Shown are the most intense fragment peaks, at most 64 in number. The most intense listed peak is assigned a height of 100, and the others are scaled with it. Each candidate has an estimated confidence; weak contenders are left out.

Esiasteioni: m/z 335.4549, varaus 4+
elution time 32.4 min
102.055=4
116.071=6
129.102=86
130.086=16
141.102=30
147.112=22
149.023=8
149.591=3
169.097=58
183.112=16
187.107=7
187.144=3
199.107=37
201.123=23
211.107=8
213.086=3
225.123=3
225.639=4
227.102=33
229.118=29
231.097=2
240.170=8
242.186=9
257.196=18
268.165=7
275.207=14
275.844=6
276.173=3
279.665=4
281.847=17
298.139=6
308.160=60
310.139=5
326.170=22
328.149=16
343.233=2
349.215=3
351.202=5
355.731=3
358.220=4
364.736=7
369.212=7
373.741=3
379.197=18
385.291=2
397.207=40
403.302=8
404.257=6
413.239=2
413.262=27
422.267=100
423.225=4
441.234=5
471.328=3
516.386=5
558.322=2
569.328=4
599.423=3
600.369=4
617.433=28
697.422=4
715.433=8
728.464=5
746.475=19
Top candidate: EVPAVPETLKKK (99%)
Modified residues: none | Calculated monoisotopic mass: 1337.7919 Da | Precursor mass error: -1.0 ppm | Bonds covered: 10 of 11 | Protein match: Large ribosomal subunit protein uL30 (RPL7, P18124) | Residues: 10-21 | Protein's organism: Homo sapiens | Measured neutral mass: 1337.790 Da | Order taken from the database: E1-V2
Annotation:
102.055: a1+
129.102: y1-H2O+
130.086: y1-NH3+
141.102: int PA-CO
147.112: y1+
169.097: int PA
199.107: int PE-CO
201.123: a2+
211.107: b2-H2O+
213.086: int ET-H2O
227.102: int PE
229.118: b2+
231.097: int ET
242.186: int LK
257.196: y2-H2O+
268.165: int VPA
275.207: y2+
281.847: y7+++
308.160: b3-H2O+
310.139: int PET-H2O
326.170: b3+
328.149: int PET
343.233: int TLK
364.736: y6-H2O++
369.212: a4+
373.741: y6++
379.197: b4-H2O+
385.291: y3-H2O+
397.207: b4+
403.302: y3+
413.262: y7-H2O++
422.267: y7++
441.234: int PETL
471.328: int TLKK
516.386: y4+
569.328: int PETLK
599.423: y5-H2O+
617.433: y5+
697.422: int PETLKK
728.464: y6-H2O+
746.475: y6+

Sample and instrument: Material from Homo sapiens was analysed. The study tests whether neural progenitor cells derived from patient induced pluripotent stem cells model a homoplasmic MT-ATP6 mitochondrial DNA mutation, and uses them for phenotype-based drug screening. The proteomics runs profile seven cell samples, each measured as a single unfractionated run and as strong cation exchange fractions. Recorded for this sample: method: strong cation exchange fractionation; extract: strong cation exchange peptide fraction; fraction: SCX fraction 5. Digestion was done with trypsin. Fragmentation type: HCD.